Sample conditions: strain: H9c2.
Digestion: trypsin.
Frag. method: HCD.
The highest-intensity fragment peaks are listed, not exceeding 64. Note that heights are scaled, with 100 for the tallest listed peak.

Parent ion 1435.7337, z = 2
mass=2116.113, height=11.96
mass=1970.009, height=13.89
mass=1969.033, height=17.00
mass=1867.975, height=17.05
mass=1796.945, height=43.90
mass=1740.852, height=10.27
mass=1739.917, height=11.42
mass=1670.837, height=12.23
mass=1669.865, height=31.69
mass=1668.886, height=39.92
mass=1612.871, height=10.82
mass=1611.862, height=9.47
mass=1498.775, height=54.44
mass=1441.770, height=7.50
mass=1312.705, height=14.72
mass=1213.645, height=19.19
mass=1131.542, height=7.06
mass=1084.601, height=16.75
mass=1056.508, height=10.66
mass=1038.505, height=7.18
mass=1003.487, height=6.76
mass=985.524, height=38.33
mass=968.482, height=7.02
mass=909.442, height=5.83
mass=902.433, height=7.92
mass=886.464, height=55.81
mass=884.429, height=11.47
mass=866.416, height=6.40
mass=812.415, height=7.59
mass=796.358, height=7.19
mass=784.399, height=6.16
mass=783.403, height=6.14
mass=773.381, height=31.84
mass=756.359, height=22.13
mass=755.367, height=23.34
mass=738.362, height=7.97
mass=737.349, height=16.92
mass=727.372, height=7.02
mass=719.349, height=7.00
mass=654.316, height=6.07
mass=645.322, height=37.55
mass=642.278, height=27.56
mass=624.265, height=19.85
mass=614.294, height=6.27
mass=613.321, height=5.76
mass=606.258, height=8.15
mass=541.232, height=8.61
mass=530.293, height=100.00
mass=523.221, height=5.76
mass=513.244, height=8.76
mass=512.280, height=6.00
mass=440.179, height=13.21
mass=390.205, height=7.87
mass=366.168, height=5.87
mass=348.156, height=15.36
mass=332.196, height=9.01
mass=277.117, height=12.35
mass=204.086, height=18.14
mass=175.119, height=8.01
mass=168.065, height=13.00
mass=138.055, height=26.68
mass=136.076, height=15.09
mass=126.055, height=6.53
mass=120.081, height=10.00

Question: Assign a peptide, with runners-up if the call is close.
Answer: TTYFEIFTAGAGIGEVEVVIQDPTGQK (prob. 99%)

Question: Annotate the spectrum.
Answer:
y5: 530.293
y8: 886.464
y14: 1498.775
y18: 1796.945
y16: 1668.886
y9: 985.524
y6: 645.322
y7: 773.381
b5: 642.278
b6: 755.367
y7-NH3: 756.359
b5-H2O: 624.265
y11: 1213.645
y19: 1867.975
y20: 1969.033
b6-H2O: 737.349
y10: 1084.601
b3-H2O: 348.156
Y immonium: 136.076
y12: 1312.705
int(FE): 277.117
y21: 2116.113
b7-H2O: 884.429
y17: 1739.917
y15 13C: 1612.871
b9-H2O: 1056.508
F immonium: 120.081
y15: 1611.862
y3: 332.196
b4: 513.244
int(TYFE): 541.232
b7: 902.433
int(FEI): 390.205
y13: 1441.770
b10: 1131.542
a6: 727.372
b8: 1003.487
y5-H2O: 512.280
b3: 366.168